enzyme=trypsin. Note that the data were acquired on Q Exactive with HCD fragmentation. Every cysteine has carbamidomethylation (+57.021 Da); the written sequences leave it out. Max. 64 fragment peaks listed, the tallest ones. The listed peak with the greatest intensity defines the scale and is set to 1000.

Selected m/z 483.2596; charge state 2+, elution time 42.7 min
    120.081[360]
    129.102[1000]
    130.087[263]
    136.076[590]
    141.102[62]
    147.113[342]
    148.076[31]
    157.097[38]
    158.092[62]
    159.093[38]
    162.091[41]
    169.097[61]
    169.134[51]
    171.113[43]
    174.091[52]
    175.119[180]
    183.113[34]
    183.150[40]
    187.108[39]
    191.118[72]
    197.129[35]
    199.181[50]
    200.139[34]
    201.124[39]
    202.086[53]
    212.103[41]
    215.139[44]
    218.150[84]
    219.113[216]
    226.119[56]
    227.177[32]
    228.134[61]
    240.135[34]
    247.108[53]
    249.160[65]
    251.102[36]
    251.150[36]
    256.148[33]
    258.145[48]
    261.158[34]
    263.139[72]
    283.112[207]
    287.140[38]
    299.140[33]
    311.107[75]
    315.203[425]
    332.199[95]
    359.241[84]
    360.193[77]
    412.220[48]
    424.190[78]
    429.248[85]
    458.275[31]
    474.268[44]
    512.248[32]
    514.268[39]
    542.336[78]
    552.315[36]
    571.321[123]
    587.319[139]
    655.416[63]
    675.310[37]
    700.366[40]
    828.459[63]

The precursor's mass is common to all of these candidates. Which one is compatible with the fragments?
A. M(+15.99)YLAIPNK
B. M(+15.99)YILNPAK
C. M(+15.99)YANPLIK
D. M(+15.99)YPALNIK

Option B, M(+15.99)YILNPAK. Count of matched b and y ions: 6 for A, 8 for B, 3 for C and 3 for D.

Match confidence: 99%
Ion assignments: {"129.102": "y1-H2O", "136.076": "immonium Y", "315.203": "y3", "147.113": "y1", "130.087": "y1-NH3", "283.112": "a2", "587.319": "b5-CH4SO", "429.248": "y4", "218.150": "y2", "542.336": "y5", "424.190": "b3", "360.193": "b3-CH4SO", "311.107": "b2", "655.416": "y6", "247.108": "b2-CH4SO", "412.220": "y4-NH3", "201.124": "y2-NH3", "200.139": "y2-H2O"}
Looks chimeric with: VKIDYKEPDALR/3 at m/z 482.94, with y1 175.119, y3 359.241, y4 474.268, y5 571.321, y6 700.366, y7 828.459